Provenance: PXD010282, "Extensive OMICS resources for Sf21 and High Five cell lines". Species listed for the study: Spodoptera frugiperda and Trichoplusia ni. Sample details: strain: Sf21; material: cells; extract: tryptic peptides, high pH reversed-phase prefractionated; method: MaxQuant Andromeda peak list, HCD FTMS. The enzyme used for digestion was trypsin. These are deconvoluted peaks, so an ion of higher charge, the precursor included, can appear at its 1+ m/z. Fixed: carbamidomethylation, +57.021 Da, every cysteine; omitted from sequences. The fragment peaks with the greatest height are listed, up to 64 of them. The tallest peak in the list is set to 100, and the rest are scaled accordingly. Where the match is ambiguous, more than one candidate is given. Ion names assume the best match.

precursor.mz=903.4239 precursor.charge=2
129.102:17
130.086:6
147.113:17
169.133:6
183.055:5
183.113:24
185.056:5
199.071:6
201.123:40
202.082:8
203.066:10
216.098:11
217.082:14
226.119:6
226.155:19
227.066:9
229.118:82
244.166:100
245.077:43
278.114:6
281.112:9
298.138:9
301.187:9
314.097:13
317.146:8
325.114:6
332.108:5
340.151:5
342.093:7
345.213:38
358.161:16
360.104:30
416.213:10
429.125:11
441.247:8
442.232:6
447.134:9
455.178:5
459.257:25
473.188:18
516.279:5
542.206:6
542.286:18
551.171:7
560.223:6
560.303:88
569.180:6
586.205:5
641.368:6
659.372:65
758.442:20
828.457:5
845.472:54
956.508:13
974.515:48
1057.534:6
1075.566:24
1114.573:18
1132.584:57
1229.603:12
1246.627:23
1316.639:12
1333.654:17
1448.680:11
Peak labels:
147.113	y1+
244.166	y2+
345.213	y3+
459.257	y4+
560.303	y5+
659.372	y6+
758.442	y7+
845.472	y8+
974.515	y9+
1075.566	y10+
1132.584	y11+
1246.627	y12+
1333.654	y13+
1448.680	y14+
229.118	b2+
358.161	b3+
473.188	b4+
560.223	b5+
129.102	y1-H2O+
130.086	y1-NH3+
226.155	y2-H2O+
441.247	y4-H2O+
442.232	y4-NH3+
641.368	y6-H2O+
956.508	y9-H2O+
1114.573	y11-H2O+
1229.603	y12-NH3+
1316.639	y13-NH3+
340.151	b3-H2O+
455.178	b4-H2O+
542.206	b5-H2O+
201.123	a2+
185.056	internal DS-H2O
199.071	internal ES-H2O
202.082	internal SN
203.066	internal DS
216.098	internal TN
217.082	internal ES
227.066	internal DE-H2O
245.077	internal DE
314.097	internal EDS-H2O
317.146	internal TNT
332.108	internal EDS
342.093	internal DED-H2O
360.104	internal DED
416.213	internal VTNT
447.134	internal DEDS
Assignment: LDEDSNGTESVVTNTPK
Match confidence: 99%
Also possible: -
Chemical formula: C73H120N20O33
Matched intensity: 88%
Residues the ladder does not order: L1-D2